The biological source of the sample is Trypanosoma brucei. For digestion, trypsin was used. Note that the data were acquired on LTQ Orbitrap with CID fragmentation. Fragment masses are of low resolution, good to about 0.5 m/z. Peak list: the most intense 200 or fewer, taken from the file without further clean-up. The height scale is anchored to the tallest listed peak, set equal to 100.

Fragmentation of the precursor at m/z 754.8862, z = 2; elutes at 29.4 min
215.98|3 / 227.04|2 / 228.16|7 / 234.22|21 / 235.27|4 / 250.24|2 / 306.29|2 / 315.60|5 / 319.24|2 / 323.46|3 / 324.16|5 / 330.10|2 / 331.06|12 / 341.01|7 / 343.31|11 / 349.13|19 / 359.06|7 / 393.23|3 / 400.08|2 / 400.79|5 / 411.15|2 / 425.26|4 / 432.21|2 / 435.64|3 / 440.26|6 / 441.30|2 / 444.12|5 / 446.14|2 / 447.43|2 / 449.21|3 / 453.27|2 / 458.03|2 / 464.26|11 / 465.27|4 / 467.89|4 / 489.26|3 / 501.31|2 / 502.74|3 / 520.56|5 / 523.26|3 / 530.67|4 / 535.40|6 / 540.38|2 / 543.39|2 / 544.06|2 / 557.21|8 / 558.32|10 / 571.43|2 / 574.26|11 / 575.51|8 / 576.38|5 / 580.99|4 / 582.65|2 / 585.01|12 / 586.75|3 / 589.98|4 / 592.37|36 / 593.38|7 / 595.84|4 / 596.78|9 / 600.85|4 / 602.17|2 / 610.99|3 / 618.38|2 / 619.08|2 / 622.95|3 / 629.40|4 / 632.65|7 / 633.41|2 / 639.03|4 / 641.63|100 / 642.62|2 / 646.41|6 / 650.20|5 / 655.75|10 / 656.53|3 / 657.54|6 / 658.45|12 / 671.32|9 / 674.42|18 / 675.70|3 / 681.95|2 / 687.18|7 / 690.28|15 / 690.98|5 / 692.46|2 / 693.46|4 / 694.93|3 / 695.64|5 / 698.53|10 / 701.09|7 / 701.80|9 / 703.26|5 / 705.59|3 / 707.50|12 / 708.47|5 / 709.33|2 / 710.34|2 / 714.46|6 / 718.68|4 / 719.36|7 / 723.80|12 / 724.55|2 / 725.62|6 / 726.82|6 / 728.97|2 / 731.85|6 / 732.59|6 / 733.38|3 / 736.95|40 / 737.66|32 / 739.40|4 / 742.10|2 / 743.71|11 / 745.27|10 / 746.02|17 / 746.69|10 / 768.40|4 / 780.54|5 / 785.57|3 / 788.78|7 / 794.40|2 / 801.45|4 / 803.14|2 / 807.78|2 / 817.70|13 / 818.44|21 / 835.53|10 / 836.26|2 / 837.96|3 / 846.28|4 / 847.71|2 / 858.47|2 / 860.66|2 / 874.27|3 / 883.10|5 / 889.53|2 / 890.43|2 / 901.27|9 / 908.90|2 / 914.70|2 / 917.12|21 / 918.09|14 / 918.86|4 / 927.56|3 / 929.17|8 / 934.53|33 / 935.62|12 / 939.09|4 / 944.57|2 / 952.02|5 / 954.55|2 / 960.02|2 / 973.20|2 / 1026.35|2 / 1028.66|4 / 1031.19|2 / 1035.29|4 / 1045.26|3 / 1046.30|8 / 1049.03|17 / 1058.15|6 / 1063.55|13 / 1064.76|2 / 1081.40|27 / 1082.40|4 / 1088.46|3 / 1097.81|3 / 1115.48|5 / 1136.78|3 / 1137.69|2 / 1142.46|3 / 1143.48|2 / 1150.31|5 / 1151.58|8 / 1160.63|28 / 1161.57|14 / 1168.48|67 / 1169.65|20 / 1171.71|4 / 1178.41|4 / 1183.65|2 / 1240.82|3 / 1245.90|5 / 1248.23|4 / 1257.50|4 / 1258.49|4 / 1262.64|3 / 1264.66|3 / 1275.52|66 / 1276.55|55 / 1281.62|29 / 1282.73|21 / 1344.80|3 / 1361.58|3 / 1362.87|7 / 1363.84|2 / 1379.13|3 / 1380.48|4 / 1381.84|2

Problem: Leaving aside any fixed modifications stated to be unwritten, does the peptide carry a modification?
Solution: No.

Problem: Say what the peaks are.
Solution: y2 234.22, y3 349.13, y4 464.26, y5 592.37, y6 707.50, y7 835.53, y8 934.53, y9 1081.40, y10 1168.48, y10(2+) 585.01, y11 1281.62, y11(2+) 641.63, b2 228.16, b6 674.42, b10 1160.63, b11 1275.52, y3-18 331.06, y5-18 574.26, y6-17 690.28, y9-18 1063.55, y10-17 1151.58, b3-17 324.16, b5-18 557.21, b5-17 558.32, precursor-18(2+) 746.02, precursor-17(2+) 746.69, y4 M+1 465.27, y5 M+1 593.38, y6 M+1 708.47, y8 M+1 935.62, y9 M+1 1082.40, b10 M+1 1161.57, y10 M+1 1169.65, b11 M+1 1276.55, y11 M+1 1282.73

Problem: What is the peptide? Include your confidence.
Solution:
#1 NIISFVQDKDDSK | secure, 99%

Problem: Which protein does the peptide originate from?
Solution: CCT-theta (Tb10.6k15.2330, Q38AE5), residues 354 to 366.